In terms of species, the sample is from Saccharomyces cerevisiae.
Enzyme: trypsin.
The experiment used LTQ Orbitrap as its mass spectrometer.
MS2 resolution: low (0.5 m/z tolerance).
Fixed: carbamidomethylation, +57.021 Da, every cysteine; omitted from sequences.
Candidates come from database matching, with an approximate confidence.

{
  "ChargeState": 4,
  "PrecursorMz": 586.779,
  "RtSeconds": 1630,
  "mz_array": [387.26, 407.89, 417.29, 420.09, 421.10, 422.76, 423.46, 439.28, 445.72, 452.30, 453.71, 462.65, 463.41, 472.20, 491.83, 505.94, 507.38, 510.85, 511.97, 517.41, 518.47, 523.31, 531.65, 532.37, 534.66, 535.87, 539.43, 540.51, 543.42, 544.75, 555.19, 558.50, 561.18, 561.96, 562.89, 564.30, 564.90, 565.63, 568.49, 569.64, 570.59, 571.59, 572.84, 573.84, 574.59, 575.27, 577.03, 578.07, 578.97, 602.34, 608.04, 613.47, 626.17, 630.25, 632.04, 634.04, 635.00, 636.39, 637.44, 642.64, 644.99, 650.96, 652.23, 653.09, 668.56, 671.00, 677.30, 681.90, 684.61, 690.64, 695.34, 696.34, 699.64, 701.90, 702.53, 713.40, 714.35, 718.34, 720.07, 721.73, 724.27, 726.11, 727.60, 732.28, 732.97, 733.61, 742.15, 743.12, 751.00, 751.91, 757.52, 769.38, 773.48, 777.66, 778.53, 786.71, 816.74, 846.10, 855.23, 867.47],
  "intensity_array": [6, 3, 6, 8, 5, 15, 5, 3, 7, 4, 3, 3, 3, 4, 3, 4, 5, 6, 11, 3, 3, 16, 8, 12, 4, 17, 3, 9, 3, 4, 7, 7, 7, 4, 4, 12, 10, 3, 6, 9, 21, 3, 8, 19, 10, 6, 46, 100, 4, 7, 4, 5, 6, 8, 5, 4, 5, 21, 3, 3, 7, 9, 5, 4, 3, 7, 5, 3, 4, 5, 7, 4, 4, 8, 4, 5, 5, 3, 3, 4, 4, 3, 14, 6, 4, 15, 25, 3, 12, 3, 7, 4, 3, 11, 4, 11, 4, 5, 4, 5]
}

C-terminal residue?
Lysine (K).

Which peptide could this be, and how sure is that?
GEDHHHTQVDQSEAHIAGLEK[Label:13C(6)] [99%]

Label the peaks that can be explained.
  452.30 y4
  523.31 y5
  636.39 y6
  773.48 y7
  422.76 y8^2
  751.00 b13^2
  786.71 b14^2
  650.96 b18^3
  637.44 y6 iso1